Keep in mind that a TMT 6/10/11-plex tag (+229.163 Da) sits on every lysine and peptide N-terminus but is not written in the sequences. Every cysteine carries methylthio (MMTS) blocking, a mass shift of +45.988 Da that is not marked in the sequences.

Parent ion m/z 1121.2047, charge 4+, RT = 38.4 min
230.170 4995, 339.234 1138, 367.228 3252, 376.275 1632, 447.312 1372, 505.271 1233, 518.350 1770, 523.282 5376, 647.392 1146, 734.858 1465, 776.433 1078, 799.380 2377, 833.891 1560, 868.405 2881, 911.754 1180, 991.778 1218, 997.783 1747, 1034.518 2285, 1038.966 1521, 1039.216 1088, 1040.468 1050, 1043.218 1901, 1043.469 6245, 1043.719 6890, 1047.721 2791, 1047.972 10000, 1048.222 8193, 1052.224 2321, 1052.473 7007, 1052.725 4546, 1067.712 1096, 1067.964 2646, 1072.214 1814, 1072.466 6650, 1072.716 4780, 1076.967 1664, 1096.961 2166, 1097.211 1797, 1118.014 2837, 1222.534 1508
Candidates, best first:
- HSS[Phospho]PHQS[Phospho]EDEEEPRDGPLGEDS[Phospho]ERYDEEEEAAK, probability 0.50
- HS[Phospho]SPHQS[Phospho]EDEEEPRDGPLGEDS[Phospho]ERYDEEEEAAK, probability 0.15
- HSS[Phospho]PHQS[Phospho]EDEEEPRDGPLGEDSERY[Phospho]DEEEEAAK, probability 0.05
- HSS[Phospho]PHQSEDEEEPRDGPLGEDS[Phospho]ERY[Phospho]DEEEEAAK, probability 0.05
Matched peaks under the best match: {"230.170": "whole tag", "339.234": "a1+", "367.228": "b1+", "376.275": "y1+", "447.312": "y2+", "518.350": "y3+", "523.282": "b3-H3PO4+", "647.392": "y4+", "734.858": "y10++", "776.433": "y5+", "799.380": "y11++", "833.891": "y12-H3PO4++", "1034.518": "y7+", "1118.014": "y18-H3PO4++"}

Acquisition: Organism: Mus musculus. Experimental condition: strain: C57BL/6J; material: quadriceps muscle; extract: TiO2 phosphopeptide enrichment (acetyl-lysine flow-through); sex: female; mixed groups: young, aged, aged + Corylin, pooled reference. The protease used was trypsin. The instrument used was Orbitrap Fusion Lumos.